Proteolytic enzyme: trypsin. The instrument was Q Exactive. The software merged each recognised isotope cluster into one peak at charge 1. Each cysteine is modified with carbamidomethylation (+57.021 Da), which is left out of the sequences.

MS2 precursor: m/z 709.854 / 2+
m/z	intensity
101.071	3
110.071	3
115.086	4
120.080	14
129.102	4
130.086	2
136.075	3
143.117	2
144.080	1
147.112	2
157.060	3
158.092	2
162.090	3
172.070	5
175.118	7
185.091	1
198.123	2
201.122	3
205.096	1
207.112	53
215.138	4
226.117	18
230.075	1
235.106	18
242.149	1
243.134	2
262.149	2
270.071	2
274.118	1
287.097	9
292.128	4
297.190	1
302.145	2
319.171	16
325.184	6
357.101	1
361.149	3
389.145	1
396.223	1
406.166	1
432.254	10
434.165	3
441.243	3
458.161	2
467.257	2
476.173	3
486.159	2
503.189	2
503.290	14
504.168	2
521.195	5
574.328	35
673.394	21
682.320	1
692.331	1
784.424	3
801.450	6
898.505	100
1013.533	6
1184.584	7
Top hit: SFGNDPQVAAIGSR
Match probability: 99%
Other contenders: none
Modifications: none; Chemical formula: C60H95N19O21; Calculated mass: 1417.6950 Da; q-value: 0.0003
Assignments: 175.118 is y1, 262.149 is y2, 319.171 is y3, 432.254 is y4, 503.290 is y5, 574.328 is y6, 673.394 is y7, 801.450 is y8, 898.505 is y9, 1013.533 is y10, 1184.584 is y12, 235.106 is b2, 292.128 is b3, 406.166 is b4, 521.195 is b5, 158.092 is y1-NH3, 302.145 is y3-NH3, 784.424 is y8-NH3, 441.243 is y9-NH3++, 274.118 is b3-H2O, 389.145 is b4-NH3, 503.189 is b5-H2O, 504.168 is b5-NH3, 207.112 is a2, 172.070 is int. GN, 198.123 is int. PQ-CO, 205.096 is int. FG, 226.117 is int. PQ, 230.075 is int. ND, 242.149 is int. VAA, 287.097 is int. GND, 325.184 is int. PQV, 396.223 is int. PQVA, 434.165 is int. FGND, 467.257 is int. PQVAA, 101.071 is immonium Q, 120.080 is immonium F